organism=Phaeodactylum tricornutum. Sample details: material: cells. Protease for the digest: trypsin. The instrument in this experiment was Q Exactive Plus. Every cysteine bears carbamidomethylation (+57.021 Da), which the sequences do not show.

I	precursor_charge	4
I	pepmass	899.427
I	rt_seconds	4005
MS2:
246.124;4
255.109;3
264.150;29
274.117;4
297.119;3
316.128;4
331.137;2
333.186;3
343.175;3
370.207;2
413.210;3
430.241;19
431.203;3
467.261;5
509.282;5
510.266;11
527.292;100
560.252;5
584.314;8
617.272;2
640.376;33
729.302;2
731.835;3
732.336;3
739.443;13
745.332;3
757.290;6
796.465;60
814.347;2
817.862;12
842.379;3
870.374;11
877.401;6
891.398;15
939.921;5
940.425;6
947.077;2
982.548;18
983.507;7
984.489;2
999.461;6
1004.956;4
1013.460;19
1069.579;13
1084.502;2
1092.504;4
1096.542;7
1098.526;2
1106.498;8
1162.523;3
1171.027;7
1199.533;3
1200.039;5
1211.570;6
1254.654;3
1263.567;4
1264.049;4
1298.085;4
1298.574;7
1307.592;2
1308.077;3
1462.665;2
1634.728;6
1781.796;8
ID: ATGETCHIIIDHNGDFPFWEGQSWGVIPPGTR
Probability: 99%
Modified residues: only the fixed ones | Protein: ferredoxin--NADP(+) reductase (PHATRDRAFT_23717, B7GCT8) | Protein positions: 73-104 | Residues whose order the peaks leave open: A1-H7, H12-N13, G14-D15, G30-R32
Peak identities: 246.124 [internal SW-CO]; 264.150 [y5++]; 274.117 [internal SW]; 316.128 [internal WE]; 331.137 [internal SWG]; 333.186 [y3+]; 343.175 [internal WGV]; 413.210 [y4-NH3+]; 430.241 [y4+]; 509.282 [y5-H2O+]; 510.266 [y5-NH3+]; 527.292 [y5+]; 560.252 [internal PFWE]; 617.272 [internal PFWEG]; 640.376 [y6+]; 731.835 [b13++]; 732.336 [b13++ M+1]; 739.443 [y7+]; 745.332 [internal PFWEGQ]; 757.290 [b7+]; 796.465 [y8+]; 817.862 [b15++]; 842.379 [a8+]; 870.374 [b8+]; 891.398 [b16++]; 939.921 [b17++]; 940.425 [b17++ M+1]; 982.548 [y9+]; 1004.956 [b18-NH3++]; 1013.460 [b18++]; 1069.579 [y10+]; 1096.542 [b10+]; 1106.498 [b19++]; 1171.027 [b20++]; 1199.533 [b21++]; 1200.039 [b21++ M+1]; 1211.570 [b11+]; 1254.654 [y12+]; 1263.567 [b22++]; 1298.085 [b23-H2O++]; 1298.574 [b23-NH3++]; 1462.665 [b13+]; 1634.728 [b15+]; 1781.796 [b16+]